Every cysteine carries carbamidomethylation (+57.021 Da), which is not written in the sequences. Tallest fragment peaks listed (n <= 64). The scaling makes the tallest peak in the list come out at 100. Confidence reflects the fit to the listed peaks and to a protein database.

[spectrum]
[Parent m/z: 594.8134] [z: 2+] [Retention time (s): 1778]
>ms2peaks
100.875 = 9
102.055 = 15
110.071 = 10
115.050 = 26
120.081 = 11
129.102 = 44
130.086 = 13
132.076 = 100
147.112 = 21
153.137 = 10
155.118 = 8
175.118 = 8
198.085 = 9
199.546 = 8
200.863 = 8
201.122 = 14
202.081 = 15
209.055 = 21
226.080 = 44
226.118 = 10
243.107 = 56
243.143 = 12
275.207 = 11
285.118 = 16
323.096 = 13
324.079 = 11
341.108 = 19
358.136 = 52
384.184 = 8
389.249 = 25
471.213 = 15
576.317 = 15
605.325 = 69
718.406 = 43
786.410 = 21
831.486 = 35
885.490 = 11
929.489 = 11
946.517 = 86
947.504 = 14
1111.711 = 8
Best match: NQDLISENKK
Probability: 99%
Modified residues: none
Theoretical neutral mass: 1187.6146 Da
Mass error: -2.0 ppm
Intensity explained: 61%
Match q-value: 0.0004
Source protein: Transport and Golgi organization protein 1 homolog (MIA3, Q5JRA6)
Taxon: Homo sapiens
Ion assignments: {"102.055": "imm(E)", "129.102": "y1-H2O", "130.086": "y1-NH3", "147.112": "y1", "201.122": "internal-IS", "226.080": "b2-NH3", "243.107": "b2", "243.143": "internal-NK", "275.207": "y2", "341.108": "b3-NH3", "358.136": "b3", "389.249": "y3", "471.213": "b4", "605.325": "y5", "718.406": "y6", "831.486": "y7", "929.489": "y8-NH3", "946.517": "y8"}

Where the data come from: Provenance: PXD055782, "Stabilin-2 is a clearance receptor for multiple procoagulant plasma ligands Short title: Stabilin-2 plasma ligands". Organism(s): Homo sapiens. Experimental condition: material: cultured cells incubated with human plasma; treatment: human plasma and biotin (TurboID proximity labeling); extract: streptavidin pull-down of biotinylated proteins. The protease here was trypsin. Mass spectrometer: Q Exactive. Fragmentation method: HCD.